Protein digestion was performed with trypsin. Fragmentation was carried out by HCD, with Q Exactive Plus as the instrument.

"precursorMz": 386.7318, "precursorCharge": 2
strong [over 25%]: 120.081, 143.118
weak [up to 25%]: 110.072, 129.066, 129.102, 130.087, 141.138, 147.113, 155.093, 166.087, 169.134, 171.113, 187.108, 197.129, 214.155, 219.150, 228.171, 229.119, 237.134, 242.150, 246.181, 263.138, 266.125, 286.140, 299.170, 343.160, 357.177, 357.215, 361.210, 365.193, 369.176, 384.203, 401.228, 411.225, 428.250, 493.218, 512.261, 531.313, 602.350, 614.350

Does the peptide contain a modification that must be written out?
The answer is yes: carbamidomethylation on the N-terminus.

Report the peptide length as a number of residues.
7 residues long.

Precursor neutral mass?
It is 771.449 Da, since (m/z − 1.00728) × 2 gives that value.

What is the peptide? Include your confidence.
(+57.02)-IAGLDVK (probable)

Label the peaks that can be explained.
internal AG 129.07, y1-H2O 129.10, y1-NH3 130.09, a1 143.12, y1 147.11, b1 171.11, a2 214.16, y2-H2O 228.17, internal LD 229.12, b2 242.15, y2 246.18, internal GLD 286.14, b3 299.17, internal AGLD 357.18, y3 361.21, y5 531.31, y6 602.35

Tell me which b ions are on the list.
b1, b2 and b3.

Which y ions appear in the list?
y1, y2, y3, y5 and y6.